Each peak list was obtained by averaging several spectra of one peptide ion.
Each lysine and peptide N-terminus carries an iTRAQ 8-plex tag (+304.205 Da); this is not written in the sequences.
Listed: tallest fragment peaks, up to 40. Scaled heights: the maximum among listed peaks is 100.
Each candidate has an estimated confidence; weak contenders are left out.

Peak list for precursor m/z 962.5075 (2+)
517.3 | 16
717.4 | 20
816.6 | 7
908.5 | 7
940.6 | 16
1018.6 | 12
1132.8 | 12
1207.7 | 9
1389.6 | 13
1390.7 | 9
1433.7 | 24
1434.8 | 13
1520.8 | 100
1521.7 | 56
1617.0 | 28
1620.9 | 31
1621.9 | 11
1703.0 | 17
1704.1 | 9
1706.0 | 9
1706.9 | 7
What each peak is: 517.3 [y5] | 717.4 [y7 +TV] | 816.6 [y8 +V] | 1433.7 [y13] | 1520.8 [y14 +S] | 1207.7 [b8] | 1434.8 [y13 13C] | 1521.7 [y14 13C]
Candidate peptides:
1) VSWTENSVTVTGPSR (fairly high)
Calculated monoisotopic mass: 1923.0005 Da
Matched intensity: 57%
Backbone bonds with an ion: 5 of 14

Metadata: Derived from Arabidopsis thaliana. Acquired with CID fragmentation. MS2 resolution: low (0.5 m/z tolerance).